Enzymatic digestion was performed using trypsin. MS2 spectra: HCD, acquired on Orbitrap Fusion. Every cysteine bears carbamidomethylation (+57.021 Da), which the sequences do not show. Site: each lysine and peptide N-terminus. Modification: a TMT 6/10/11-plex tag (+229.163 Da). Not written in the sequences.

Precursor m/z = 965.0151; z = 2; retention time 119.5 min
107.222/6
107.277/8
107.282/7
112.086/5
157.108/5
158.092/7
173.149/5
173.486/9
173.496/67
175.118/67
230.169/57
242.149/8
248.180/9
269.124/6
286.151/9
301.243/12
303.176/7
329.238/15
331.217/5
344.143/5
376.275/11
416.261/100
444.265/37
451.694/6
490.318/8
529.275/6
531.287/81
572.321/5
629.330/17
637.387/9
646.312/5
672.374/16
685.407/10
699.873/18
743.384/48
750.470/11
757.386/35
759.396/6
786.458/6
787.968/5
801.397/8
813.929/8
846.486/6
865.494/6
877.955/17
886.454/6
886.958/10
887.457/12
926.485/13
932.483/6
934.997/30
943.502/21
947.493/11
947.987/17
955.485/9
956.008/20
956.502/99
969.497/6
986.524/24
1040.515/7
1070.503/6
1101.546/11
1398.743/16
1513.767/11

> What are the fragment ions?
175.12 → y1 +R
303.18 → y2 +Q
416.26 → y3 +L
531.29 → y4 +D
646.31 → y5 +D
759.40 → y6 +L
986.52 → y8 +NL
1101.55 → y9 +D
629.33 → y10 2+ +R
743.38 → y12 2+ +VE
329.24 → b1 +V
444.27 → b2 +D
672.37 → b4 +VE
943.50 → b6 +RD
529.28 → b7 2+ +N
1398.74 → b10 +LLD
699.87 → b10 2+
1513.77 → b11 +D
757.39 → b11 2+
813.93 → b12 2+ +L
877.96 → b13 2+ +Q
157.11 → y1-H2O
158.09 → y1-NH3
286.15 → y2-NH3
969.50 → y8-NH3
1040.52 → b7-NH3
301.24 → a1
956.01 → parent-H2O 2+
956.50 → parent-NH3 2+
242.15 → int. LQ
344.14 → int. DVE
112.09 → imm. R-NH3
230.17 → tag ion

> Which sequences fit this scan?
VDVERDNLLDDLQR
Confidence: secure, 99%
Close rivals: none

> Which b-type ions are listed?
b1, b2, b4, b6, b7, b10, b11, b12 and b13.

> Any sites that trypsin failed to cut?
The peptide has 1, after R5.

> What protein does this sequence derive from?
Desmin (DES, P02540), residues 177 to 190 (not unique: other genes encoding it, 1).